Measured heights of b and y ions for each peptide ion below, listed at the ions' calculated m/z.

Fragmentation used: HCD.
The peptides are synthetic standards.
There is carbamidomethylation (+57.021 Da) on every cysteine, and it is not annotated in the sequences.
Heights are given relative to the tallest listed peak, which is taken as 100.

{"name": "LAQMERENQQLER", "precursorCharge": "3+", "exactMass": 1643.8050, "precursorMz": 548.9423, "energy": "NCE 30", "msms": [[175.1190,6,"y1"],[185.1284,17,"b2"],[304.1616,3,"y2"],[313.1870,5,"b3"],[417.2456,6,"y3"],[444.2275,3,"b4"],[536.7783,7,"y8^2+"],[545.3042,6,"y4"],[601.2996,15,"y9^2+"],[666.8199,60,"y10^2+"],[673.3628,2,"y5"],[730.8492,100,"y11^2+"],[766.3677,77,"y12^2+"],[787.4057,2,"y6"]]}

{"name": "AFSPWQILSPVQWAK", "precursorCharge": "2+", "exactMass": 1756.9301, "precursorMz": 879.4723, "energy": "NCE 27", "msms": [[147.1128,7,"y1"],[218.1499,13,"y2"],[219.1128,14,"b2"],[306.1448,9,"b3"],[403.1976,2,"b4"],[404.2292,19,"y3"],[532.2878,12,"y4"],[585.3375,1,"y10^2+"],[589.2769,6,"b5"],[631.3562,1,"y5"],[678.3771,5,"y11^2+"],[717.3355,15,"b6"],[726.9036,100,"y12^2+"],[728.4090,57,"y6"],[770.4196,44,"y13^2+"],[815.4410,96,"y7"],[830.4196,21,"b7"],[928.5251,96,"y8"],[943.5036,11,"b8"],[1030.5356,5,"b9"],[1041.6091,53,"y9"],[1169.6677,33,"y10"],[1354.7155,1,"b12"],[1355.7471,9,"y11"],[1452.7998,11,"y12"],[1539.8318,4,"y13"]]}

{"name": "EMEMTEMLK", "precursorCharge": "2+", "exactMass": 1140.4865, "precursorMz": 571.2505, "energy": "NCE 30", "msms": [[147.1128,62,"y1"],[260.1969,31,"y2"],[261.0904,24,"b2"],[391.2374,20,"y3"],[520.2800,31,"y4"],[621.3276,98,"y5"],[622.2211,5,"b5"],[752.3681,57,"y6"],[881.4107,100,"y7"]]}